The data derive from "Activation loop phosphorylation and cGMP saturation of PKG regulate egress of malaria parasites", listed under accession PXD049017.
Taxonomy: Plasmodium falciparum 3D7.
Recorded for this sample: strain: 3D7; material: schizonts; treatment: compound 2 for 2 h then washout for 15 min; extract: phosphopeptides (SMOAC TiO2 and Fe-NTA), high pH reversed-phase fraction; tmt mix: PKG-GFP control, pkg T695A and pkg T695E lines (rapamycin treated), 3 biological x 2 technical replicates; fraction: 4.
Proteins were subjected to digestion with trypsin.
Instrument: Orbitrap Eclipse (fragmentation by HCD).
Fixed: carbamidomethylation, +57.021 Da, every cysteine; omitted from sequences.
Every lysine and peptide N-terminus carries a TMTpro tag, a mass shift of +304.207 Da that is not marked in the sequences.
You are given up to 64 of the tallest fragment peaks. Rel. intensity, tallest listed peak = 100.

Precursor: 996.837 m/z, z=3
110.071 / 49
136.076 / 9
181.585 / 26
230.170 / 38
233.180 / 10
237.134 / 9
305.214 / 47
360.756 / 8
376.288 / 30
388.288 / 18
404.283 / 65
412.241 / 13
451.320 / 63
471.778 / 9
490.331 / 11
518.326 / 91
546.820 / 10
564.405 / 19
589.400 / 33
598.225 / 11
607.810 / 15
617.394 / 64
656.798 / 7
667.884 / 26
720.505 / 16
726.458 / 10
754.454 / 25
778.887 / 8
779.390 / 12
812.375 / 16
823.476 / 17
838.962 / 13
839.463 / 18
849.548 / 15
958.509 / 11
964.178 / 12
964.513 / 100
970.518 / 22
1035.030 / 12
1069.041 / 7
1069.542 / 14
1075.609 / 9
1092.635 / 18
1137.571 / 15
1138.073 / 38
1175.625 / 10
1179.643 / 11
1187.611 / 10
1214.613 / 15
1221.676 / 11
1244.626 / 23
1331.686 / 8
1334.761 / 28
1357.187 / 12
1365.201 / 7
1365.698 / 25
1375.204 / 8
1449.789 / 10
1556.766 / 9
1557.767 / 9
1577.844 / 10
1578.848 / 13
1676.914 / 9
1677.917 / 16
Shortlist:
1. VNVHS(+79.97)FEDVQDLENEERLK, almost certain, 99%
Mods: phosphorylation on S5
Chemical formula: C114[13C]14H205N30[15N]4O45P
Monoisotopic mass: 2987.4887 Da
Explained intensity: 70%
Backbone bonds with an ion: 14 of 18
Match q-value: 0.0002
Source protein: CCT-beta (PF3D7_0306800, O97247)
Neutral mass: 2987.489 Da
Ions assigned:
110.071  H immonium
237.134  int. VH
305.214  tag ion
360.756  y3 2+
376.288  a1
404.283  b1
412.241  b5-H3PO4 2+
451.320  y1
490.331  a2
518.326  b2
546.820  y6 2+
564.405  y2
589.400  a3
607.810  b8-H3PO4 2+
617.394  b3
656.798  b8 2+
667.884  y8 2+
720.505  y3
726.458  a4
754.454  b4
778.887  b11-H3PO4 2+
779.390  b11-H3PO4 2+ isotope
823.476  b5-H3PO4
838.962  y11 2+
839.463  y11 2+ isotope
849.548  y4
964.178  prec-H3PO4 3+
1069.041  y15-H3PO4 2+
1069.542  y15-H3PO4 2+ isotope
1075.609  y6-NH3
1092.635  y6
1137.571  y16-H3PO4 2+
1138.073  y16-H3PO4 2+ isotope
1214.613  b8-H3PO4
1221.676  y7
1334.761  y8
1449.789  y9
1556.766  b11-H3PO4
1557.767  b11-H3PO4 isotope
1577.844  y10
1578.848  y10 isotope
1676.914  y11
1677.917  y11 isotope